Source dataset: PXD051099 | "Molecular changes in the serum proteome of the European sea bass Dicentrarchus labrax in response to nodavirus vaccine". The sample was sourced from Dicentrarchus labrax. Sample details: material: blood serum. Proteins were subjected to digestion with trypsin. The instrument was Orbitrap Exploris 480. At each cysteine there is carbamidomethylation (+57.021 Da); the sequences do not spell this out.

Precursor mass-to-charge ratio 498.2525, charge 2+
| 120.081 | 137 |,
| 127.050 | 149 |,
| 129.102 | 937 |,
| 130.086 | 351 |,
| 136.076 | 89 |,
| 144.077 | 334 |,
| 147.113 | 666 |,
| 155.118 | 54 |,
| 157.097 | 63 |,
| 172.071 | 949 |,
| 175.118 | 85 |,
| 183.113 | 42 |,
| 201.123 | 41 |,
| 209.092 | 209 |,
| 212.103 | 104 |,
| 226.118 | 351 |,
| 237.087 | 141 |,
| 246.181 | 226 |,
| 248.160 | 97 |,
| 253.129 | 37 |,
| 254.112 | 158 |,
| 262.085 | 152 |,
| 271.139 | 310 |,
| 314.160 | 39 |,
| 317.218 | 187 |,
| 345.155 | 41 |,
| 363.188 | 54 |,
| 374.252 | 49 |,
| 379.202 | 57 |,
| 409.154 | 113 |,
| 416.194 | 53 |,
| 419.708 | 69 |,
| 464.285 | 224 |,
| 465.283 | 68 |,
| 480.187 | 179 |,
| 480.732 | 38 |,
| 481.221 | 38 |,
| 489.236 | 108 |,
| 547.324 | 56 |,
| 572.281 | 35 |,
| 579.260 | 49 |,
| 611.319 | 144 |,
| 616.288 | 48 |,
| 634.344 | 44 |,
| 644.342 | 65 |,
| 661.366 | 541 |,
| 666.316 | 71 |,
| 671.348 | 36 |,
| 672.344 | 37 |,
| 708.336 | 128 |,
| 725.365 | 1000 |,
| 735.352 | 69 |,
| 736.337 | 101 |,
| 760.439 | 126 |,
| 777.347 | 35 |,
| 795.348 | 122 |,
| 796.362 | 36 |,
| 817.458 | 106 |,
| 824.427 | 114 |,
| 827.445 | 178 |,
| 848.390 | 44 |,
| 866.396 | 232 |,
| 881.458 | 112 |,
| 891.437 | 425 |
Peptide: NGVNM[Oxidation]FAVK
Est. probability: 99%
PTMs: oxidation on M5
Elemental formula: C43H70N12O13S
Calculated mass: 994.4906 Da
Bonds covered: 8 of 8
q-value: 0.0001
Protein: C1q domain-containing protein (LOC127368403, A0A8C4E9R9)
Neutral mass: 994.490 Da
Order not fixed by the main ion series: none
Fragment assignments: 147.113 is y1; 246.181 is y2; 317.218 is y3; 464.285 is y4; 611.319 is y5; 725.365 is y6; 363.188 is y6(2+); 824.427 is y7; 881.458 is y8; 172.071 is b2; 271.139 is b3; 129.102 is y1-H2O; 130.086 is y1-NH3; 547.324 is y5-CH4SO; 661.366 is y6-CH4SO; 708.336 is y6-NH3; 760.439 is y7-CH4SO; 817.458 is y8-CH4SO; 253.129 is b3-H2O; 254.112 is b3-NH3; 144.077 is a2; 157.097 is int. GV; 262.085 is int. NM[Oxidation]; 409.154 is int. NM[Oxidation]F; 480.187 is int. NM[Oxidation]FA; 120.081 is Imm-F